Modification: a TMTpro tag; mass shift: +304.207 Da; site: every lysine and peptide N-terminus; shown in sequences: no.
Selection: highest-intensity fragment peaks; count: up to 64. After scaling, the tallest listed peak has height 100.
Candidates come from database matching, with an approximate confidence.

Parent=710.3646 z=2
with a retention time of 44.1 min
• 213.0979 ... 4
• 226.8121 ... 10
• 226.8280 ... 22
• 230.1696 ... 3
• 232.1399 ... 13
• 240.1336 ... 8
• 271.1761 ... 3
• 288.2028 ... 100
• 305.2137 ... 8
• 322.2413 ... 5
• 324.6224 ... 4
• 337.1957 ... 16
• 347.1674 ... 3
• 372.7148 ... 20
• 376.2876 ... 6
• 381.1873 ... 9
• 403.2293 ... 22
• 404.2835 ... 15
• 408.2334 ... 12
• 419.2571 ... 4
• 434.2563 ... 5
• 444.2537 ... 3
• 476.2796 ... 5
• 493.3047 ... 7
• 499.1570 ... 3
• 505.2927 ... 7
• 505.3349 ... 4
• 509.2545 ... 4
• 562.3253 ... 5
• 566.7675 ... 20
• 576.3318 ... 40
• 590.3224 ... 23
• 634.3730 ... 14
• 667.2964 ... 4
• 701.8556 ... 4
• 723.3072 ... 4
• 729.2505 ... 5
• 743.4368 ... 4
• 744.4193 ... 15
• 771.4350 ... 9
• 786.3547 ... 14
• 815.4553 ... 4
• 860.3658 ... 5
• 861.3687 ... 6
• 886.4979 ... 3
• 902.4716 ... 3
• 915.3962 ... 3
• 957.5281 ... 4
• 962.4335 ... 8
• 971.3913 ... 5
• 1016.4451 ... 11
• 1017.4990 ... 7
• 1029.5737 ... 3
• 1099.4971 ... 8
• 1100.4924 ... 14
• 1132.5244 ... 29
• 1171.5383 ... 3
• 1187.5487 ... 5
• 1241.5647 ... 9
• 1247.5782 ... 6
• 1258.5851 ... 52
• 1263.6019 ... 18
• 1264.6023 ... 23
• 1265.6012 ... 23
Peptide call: VTEHMDDIR
Certainty: 0.99
Molecular formula: C53[13C]7H99N15[15N]2O20S
Monoisotopic mass: 1418.7149 Da
Precursor mass error: -0.1 ppm
Cleavages seen: 7 of 8
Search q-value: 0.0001
Source protein: Cysteine--tRNA ligase (cysS, Q6MKR7)
Protein positions: 114-122
Taxon: Bdellovibrio bacteriovorus
Precursor neutral mass: 1418.715 Da
Residues the ladder does not order: I8-R9
What each peak is:
y2-NH3 271.1761
y2 288.2028
intact tag 305.2137
a1 376.2876
y3 403.2293
b1 404.2835
internal-HMDD 499.1570
b2 505.3349
b6^2 509.2545
b7^2 566.7675
b3 634.3730
precursor-NH3^2 701.8556
a4 743.4368
b4 771.4350
y6 786.3547
b5 902.4716
y7 915.3962
y8 1016.4451
b6 1017.4990
b7 1132.5244

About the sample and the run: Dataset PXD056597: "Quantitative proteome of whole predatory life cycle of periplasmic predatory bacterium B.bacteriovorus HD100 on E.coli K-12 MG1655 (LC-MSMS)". The sample was prepared from Bdellovibrio bacteriovorus HD100. Proteolysis was carried out with trypsin. Analysis was carried out on Orbitrap Fusion Lumos.